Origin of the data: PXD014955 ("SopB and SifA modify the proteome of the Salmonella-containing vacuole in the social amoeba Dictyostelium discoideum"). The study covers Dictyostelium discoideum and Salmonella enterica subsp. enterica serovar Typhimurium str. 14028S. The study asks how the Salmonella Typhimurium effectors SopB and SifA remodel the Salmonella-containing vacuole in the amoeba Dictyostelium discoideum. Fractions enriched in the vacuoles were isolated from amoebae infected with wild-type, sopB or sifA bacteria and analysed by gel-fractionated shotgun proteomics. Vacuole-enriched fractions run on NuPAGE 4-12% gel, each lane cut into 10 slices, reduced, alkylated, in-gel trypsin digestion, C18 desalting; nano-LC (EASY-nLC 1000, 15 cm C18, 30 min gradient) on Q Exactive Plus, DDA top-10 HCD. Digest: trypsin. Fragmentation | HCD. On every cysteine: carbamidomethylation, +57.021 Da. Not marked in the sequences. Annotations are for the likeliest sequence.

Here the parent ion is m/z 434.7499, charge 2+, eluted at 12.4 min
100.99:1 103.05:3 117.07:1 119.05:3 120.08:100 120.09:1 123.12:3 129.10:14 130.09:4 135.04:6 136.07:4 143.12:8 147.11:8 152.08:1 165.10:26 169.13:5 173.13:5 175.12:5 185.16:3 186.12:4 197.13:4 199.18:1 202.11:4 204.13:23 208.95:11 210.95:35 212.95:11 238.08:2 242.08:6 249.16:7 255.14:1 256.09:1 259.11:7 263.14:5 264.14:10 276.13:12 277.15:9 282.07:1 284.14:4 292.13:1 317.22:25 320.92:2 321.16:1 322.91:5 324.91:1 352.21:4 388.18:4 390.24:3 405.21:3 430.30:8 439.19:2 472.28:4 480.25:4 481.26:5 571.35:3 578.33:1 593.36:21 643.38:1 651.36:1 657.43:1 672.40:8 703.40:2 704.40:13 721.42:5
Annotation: y1 = 147.11, y2 = 204.13, y3 = 317.22, y4 = 430.30, y5 = 593.36, y6 = 721.42, b2 = 276.13, b3 = 439.19, y1-H2O = 129.10, y1-NH3 = 130.09, y2-H2O = 186.12, y6-NH3 = 704.40, b2-NH3 = 259.11, int. YL-CO = 249.16, int. YL = 277.15, int. QY = 292.13, int. YLL = 390.24, int. QYL = 405.21, immonium F = 120.08, immonium Y = 136.07
Proposed sequence: FQYLLGK
Confidence in the match: 99%
Also possible: none close
Chemical formula: C43H65N9O10
Monoisotopic mass: 867.4854 Da
Precursor mass error: -0.2 ppm
Cleavages seen: 6 of 6
Order not shown by the fragments: none